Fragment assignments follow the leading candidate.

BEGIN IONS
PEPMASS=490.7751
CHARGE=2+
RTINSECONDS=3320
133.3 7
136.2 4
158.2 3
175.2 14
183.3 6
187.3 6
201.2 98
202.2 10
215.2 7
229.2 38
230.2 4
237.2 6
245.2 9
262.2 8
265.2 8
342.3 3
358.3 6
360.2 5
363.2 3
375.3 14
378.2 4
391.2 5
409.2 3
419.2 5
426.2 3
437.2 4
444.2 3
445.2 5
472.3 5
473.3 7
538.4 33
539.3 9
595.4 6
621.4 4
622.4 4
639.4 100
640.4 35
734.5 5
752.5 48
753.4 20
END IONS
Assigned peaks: 639.4 [y5+] | 201.2 [a2+] | 752.5 [y6+] | 229.2 [b2+] | 640.4 [y5+ isotope] | 538.4 [y4+] | 753.4 [y6+ isotope] | 375.3 [y3+] | 175.2 [y1+] | 245.2 [y2-NH3+] | 539.3 [y4+ isotope] | 262.2 [y2+] | 358.3 [y3-NH3+] | 734.5 [y6-H2O+] | 621.4 [y5-H2O+] | 136.2 [imm. Y] | 158.2 [y1-NH3+] | 342.3 [b3+]
Rank 1: DLITYLSR (prob. 0.99)
Mods: none; Elemental formula: C44H73N11O14; Monoisotopic mass: 979.5338 Da; Precursor error: +1.8 ppm; Bond coverage: 6 of 7; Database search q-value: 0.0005; From protein: Uncharacterized protein (Tb10.70.1620, Q38B62); Species: Trypanosoma brucei; Measured neutral mass: 979.536 Da; Order not shown by the fragments: D1-L2

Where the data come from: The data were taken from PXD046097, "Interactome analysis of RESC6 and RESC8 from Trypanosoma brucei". The sample is from Trypanosoma brucei. Sample details: strain: procyclic form 29-13; material: mitochondrial extract; extract: streptavidin pulldown of biotinylated proteins; genotype: RESC6-TurboID, RESC14 RNAi. The protease here was trypsin. Spectra were recorded on Orbitrap Fusion Lumos using HCD fragmentation. Fragment masses are of low resolution, good to about 0.5 m/z.